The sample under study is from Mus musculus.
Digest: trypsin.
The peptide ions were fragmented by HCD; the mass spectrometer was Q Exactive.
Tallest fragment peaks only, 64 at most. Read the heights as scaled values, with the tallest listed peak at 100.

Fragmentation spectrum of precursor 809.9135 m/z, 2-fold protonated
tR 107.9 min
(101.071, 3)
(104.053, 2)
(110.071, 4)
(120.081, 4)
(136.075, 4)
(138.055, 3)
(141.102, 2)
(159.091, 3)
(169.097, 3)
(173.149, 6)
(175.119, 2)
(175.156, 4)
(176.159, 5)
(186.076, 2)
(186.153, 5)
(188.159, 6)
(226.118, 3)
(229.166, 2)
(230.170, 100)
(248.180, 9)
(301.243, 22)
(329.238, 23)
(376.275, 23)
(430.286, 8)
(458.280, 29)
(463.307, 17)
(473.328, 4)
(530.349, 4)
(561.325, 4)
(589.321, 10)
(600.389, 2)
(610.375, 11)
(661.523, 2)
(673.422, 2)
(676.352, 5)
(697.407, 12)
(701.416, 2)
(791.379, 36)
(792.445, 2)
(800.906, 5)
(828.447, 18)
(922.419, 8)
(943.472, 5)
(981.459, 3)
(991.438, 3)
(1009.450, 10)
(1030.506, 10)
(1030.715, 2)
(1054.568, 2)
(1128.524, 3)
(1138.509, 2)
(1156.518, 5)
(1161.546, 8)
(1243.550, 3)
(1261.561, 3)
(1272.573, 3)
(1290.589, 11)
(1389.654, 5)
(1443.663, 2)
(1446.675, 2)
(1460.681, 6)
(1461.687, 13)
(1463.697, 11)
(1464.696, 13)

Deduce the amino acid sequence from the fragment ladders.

The neutral mass is 1617.812 Da for the 2+ precursor at m/z 809.9135.

The y-ion series, read from the C-terminus, with a start of 19.018 (water plus a proton):
y1 376.275: +357.257 = K(+229.16)
y2 463.307: +87.032 = S
y3 610.375: +147.068 = F
y4 697.407: +87.032 = S
y5 828.447: +131.040 = M
y6 943.472: +115.025 = D
y7 1030.506: +87.034 = S
y8 1161.546: +131.040 = M
y9 1290.589: +129.043 = E
From the last y ion up to MH+: 328.23 = V with the terminal +229.16

b fragments, read from the N-terminus, starting with one proton (1.007):
b1 329.238: +328.231 = V with the terminal +229.16
b2 458.280: +129.042 = E
b3 589.321: +131.041 = M
b4 676.352: +87.031 = S
b5 791.379: +115.027 = D
b6 922.419: +131.040 = M
b7 1009.450: +87.031 = S
b8 1156.518: +147.068 = F
b9 1243.550: +87.032 = S
From the final b ion to the full peptide (MH+, water subtracted): 357.26 = K(+229.16)

Assigned peptide (tmt)-VEMSDMSFSK(tmt), theoretical mass 1617.815 Da.

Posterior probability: 99%
Marked peaks:
y1: 376.275
y2: 463.307
y3: 610.375
y4: 697.407
y5: 828.447
y6: 943.472
y7: 1030.506
y8: 1161.546
y9: 1290.589
b1: 329.238
b2: 458.280
b3: 589.321
b4: 676.352
b5: 791.379
b6: 922.419
b7: 1009.450
b8: 1156.518
b9: 1243.550
y9-18: 1272.573
b7-18: 991.438
b8-18: 1138.509
a1: 301.243
a2: 430.286
a3: 561.325
a7: 981.459
a8: 1128.524
p-18^2+: 800.906
M immonium: 104.053
F immonium: 120.081
tag ion: 230.170